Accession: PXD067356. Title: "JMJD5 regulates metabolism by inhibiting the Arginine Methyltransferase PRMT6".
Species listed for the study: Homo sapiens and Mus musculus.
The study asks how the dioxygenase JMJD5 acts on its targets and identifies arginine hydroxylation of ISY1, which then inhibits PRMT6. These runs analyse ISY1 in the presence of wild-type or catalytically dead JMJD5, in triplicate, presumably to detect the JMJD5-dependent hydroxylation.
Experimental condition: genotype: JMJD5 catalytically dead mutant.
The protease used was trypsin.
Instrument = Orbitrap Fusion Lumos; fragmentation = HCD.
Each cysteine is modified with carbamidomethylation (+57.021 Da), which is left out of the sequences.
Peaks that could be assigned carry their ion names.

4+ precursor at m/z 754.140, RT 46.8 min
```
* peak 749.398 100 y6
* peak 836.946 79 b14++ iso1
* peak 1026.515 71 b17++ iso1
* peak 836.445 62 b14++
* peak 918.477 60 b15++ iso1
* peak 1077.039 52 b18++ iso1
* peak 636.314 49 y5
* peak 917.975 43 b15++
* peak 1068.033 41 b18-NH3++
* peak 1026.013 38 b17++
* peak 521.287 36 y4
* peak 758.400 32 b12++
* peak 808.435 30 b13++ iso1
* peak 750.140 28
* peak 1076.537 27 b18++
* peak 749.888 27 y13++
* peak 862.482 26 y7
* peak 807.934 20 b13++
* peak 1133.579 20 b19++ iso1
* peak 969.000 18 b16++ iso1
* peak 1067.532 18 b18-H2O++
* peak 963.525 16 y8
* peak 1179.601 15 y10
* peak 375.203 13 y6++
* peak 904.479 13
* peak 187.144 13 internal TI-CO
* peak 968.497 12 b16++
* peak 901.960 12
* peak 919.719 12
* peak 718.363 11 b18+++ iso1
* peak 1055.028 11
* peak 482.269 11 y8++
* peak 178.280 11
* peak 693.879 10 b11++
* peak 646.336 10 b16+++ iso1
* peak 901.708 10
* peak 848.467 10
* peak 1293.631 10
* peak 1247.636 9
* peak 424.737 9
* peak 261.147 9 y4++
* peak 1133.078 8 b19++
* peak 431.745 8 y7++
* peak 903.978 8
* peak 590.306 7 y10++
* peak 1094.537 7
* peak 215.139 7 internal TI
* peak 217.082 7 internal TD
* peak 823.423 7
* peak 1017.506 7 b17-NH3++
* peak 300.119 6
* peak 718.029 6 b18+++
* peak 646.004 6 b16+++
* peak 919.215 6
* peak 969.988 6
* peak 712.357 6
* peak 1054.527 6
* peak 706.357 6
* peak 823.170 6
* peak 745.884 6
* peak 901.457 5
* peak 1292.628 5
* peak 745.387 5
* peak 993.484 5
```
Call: EGRQLLRQYLEEVGYTDTILDMRSK
Chance of being right: 90%
Modifications: none; Theoretical neutral mass: 3012.5339 Da; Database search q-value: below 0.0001; Observed mass: 3012.531 Da